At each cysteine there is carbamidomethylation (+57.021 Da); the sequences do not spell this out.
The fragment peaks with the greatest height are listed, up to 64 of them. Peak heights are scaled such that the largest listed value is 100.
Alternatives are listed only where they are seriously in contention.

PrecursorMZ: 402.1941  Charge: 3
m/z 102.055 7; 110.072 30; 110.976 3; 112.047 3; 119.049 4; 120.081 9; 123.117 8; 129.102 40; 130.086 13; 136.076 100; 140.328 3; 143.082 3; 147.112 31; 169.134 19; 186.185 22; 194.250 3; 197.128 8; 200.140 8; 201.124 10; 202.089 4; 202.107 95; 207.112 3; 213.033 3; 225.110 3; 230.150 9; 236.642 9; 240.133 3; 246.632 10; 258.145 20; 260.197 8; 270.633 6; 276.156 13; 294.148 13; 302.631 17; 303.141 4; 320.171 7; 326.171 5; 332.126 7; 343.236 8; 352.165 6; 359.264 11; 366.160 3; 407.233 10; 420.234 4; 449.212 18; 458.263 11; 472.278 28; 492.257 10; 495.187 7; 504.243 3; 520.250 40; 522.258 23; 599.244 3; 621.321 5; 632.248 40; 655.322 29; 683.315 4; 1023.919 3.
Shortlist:
  YREAYDLM[Oxidation]K (0.99)
Theoretical neutral mass: 1203.5594 Da
Error: +0.9 ppm
Explained intensity: 47%
Backbone bonds with an ion: 7 of 8
Protein match: Nebulin isoform X1 (neb, A0AC58GGB3)
Location: 4714-4722
Order not fixed by the main ion series: Y1-R2
Fragment matches:
136.076 imm. Y
129.102 y1-H2O
520.250 b4
147.112 y1
655.322 a5
522.258 y4
449.212 b3
130.086 y1-NH3
294.148 y2
458.263 y4-CH4SO
492.257 a4
407.233 y3
230.150 y2-CH4SO
343.236 y3-CH4SO
320.171 b2
102.055 imm. E
621.321 y5-CH4SO
303.141 b2-NH3
683.315 b5
504.243 y4-H2O
225.110 b3^2

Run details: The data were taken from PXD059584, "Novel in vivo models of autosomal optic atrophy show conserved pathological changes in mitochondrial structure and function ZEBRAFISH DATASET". The sample material stems from Danio rerio. The sample: material: larval heads. Protease for the digest: trypsin. Recorded on Q Exactive. Fragment m/z values are singly charged equivalents where a charge could be assigned, and as recorded otherwise.